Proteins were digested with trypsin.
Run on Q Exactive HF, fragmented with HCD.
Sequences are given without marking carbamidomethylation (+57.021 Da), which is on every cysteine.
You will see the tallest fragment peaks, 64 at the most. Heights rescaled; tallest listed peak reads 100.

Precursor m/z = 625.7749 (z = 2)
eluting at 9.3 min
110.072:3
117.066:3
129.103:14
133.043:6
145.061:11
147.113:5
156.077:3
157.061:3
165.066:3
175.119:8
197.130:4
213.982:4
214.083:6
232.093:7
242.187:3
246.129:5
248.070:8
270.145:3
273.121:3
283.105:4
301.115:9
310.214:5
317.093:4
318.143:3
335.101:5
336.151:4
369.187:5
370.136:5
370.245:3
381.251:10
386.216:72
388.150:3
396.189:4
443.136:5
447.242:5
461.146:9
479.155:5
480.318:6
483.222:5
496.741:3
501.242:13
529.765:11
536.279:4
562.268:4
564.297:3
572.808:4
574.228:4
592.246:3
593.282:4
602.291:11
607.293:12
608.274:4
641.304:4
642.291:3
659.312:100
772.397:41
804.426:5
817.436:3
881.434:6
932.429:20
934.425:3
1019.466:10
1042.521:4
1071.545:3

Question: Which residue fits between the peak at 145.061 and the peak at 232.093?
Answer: Measured gap 87.032 versus residue mass 87.032: a match to serine (S).

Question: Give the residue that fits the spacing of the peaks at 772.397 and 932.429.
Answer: Difference 160.032, in line with cysteine (C) with carbamidomethylation (residue mass 160.031).

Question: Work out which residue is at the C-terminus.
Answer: Arginine, R.

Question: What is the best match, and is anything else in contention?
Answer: SGSSCIGTDPNR
Match confidence: 0.99

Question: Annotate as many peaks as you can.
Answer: 117.066 a2, 133.043 immonium C(cam), 145.061 b2, 175.119 y1, 214.083 b3-H2O, 232.093 b3, 248.070 int. SC, 301.115 b4-H2O, 317.093 int. SSC-H2O, 335.101 int. SSC, 369.187 y3-NH3, 386.216 y3, 461.146 b5-H2O, 479.155 b5, 501.242 y4, 574.228 b6-H2O, 592.246 b6, 602.291 y5, 641.304 y6-H2O, 642.291 y6-NH3, 659.312 y6, 772.397 y7, 932.429 y8, 1019.466 y9

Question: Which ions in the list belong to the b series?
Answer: b2, b3, b5 and b6.

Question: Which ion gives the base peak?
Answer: The ion observed at m/z 659.312 is y6. It represents the last 6 residues (GTDPNR), charge 1+.

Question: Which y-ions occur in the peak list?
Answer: y1, y3, y4, y5, y6, y7, y8 and y9.

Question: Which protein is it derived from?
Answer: Carboxypeptidase B (cpb1, F1QJN9), residues 240 to 251.